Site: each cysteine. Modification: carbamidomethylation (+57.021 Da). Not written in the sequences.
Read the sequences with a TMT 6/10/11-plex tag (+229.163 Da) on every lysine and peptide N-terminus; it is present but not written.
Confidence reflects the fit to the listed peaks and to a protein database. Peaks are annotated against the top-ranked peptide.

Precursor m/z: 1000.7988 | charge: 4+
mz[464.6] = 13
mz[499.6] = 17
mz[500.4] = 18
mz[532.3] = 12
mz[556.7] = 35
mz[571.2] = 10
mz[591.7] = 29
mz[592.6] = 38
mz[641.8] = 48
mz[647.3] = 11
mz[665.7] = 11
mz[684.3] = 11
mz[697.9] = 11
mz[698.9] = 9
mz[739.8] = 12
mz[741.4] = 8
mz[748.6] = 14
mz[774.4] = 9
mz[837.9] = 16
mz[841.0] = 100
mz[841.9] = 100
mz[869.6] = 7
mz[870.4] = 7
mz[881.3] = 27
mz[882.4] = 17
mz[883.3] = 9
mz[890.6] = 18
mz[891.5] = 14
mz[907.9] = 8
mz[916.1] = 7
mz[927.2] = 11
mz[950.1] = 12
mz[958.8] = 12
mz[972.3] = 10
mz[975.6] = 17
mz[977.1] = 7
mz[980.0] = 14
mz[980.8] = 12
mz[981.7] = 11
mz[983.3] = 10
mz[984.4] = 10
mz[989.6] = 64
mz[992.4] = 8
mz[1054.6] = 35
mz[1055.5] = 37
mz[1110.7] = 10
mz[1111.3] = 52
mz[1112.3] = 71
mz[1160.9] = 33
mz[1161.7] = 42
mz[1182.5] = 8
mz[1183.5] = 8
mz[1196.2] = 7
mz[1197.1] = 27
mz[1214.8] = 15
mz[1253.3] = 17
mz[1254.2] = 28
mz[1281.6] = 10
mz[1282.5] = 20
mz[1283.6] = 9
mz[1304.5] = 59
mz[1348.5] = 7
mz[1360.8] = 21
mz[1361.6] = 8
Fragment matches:
- y2, 532.3
- b3, 571.2
- y3, 647.3
- b4, 684.3
- y17(3+), 741.4
- y18(3+), 774.4
- b14(2+), 841.0
- y21(3+), 869.6
- y5, 890.6
- y16(2+), 1054.6
- y17(2+), 1111.3
- y18(2+), 1160.9
- b9, 1182.5
- y19(2+), 1196.2
- y20(2+), 1253.3
- b10, 1281.6
Sequence: MPIIQDALAVLTNAVIIPHSGWENSPLQDDRK
Reliability: firm
Competing matches: n/a
Chemical formula: C173[13C]8H293N45[15N]2O52S
Theoretical neutral mass: 3999.1658 Da
Precursor mass error: +0.1 ppm
Explained intensity: 25%
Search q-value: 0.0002
From protein: Catenin delta-2 (Ctnnd2, O35927)
Protein positions: 669-700
Observed mass: 3999.166 Da
Order not fixed by the main ion series: M1-I3, Q5-A9, I17-L27, Q28-D29, R31-K32

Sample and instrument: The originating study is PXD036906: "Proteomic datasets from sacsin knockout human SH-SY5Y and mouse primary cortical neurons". The sample under study is from Mus musculus. The proteins had been digested by trypsin. Fragmentation was carried out by CID. Fragment tolerance: 0.5 m/z.